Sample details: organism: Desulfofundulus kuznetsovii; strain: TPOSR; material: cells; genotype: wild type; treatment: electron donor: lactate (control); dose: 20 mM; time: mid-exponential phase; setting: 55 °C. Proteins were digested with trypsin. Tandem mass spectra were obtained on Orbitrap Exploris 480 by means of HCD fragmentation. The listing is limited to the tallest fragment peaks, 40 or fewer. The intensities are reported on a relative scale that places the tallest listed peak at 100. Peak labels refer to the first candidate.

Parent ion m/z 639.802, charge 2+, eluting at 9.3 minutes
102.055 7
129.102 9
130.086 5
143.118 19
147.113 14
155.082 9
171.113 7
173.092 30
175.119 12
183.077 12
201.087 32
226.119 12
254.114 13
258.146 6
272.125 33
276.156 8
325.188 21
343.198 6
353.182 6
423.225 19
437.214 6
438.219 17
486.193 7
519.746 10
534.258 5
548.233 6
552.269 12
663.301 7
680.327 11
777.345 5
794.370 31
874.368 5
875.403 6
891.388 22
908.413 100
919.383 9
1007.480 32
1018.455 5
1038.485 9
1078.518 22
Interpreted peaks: a(1) at 102.055, y(1)-H2O at 129.102, y(1)-NH3 at 130.086, AV-CO internal at 143.118, y(1) at 147.113, AV internal at 171.113, a(2) at 173.092, b(2)-H2O at 183.077, b(2) at 201.087, b(3)-H2O at 254.114, y(2)-H2O at 258.146, b(3) at 272.125, y(2) at 276.156, b(4)-H2O at 353.182, y(3) at 423.225, NNQE internal at 486.193, y(4)-H2O at 534.258, y(4) at 552.269, y(5)-NH3 at 663.301, y(5) at 680.327, y(6)-NH3 at 777.345, y(6) at 794.370, y(7)-NH3 at 891.388, y(7) at 908.413, y(8) at 1007.480, y(9) at 1078.518
Hits:
1. EAAVNNQEFEK (confidence 99%)
PTMs: none; Cleavages seen: 9 of 10; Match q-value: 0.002; Residues the ladder does not order: E1-A2